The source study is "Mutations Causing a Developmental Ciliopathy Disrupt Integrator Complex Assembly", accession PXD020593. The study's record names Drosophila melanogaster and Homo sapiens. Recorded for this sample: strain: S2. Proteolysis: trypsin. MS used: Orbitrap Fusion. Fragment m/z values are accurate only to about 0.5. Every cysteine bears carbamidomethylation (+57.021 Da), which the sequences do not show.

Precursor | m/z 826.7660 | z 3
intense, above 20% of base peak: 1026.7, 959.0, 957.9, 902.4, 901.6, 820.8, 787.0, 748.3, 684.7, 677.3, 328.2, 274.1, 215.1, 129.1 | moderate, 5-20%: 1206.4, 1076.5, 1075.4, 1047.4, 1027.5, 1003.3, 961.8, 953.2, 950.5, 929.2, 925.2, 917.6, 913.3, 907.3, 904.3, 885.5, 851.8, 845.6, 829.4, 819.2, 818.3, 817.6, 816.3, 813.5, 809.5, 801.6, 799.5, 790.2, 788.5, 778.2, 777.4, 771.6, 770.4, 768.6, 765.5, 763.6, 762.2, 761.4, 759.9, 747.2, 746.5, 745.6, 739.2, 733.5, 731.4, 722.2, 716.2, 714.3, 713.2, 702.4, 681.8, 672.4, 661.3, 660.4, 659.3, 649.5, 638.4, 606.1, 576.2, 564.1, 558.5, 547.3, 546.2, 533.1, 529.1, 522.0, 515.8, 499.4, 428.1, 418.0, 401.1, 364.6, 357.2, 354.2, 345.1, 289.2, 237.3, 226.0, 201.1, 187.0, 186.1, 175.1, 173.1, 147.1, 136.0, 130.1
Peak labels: 147.1 is y(1)+ +K | 788.5 is y(13)++ | 901.6 is y(15)++ +PE | 957.9 is y(16)++ +L | 1026.7 is y(17)++ +H | 684.7 is y(17)+++ | 215.1 is b(2)+ +TL | 328.2 is b(3)+ +I | 677.3 is b(6)+ +VHL | 129.1 is y(1)-H2O+ | 659.3 is b(6)-H2O+ | 885.5 is b(8)-H2O+ | 746.5 is a(7)+
Call: TLIVHLPESEDVDDDRKQQIK
Estimated probability: 0.99
Chemical formula: C106H176N30O38 | Error: -0.0 ppm | Bonds covered: 7 of 20 | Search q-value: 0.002 | Protein match: Proteasomal ubiquitin receptor ADRM1 homolog (Rpn13, Q7K2G1) | Protein positions: 268-288 | Taxon: Drosophila melanogaster | Precursor neutral mass: 2477.276 Da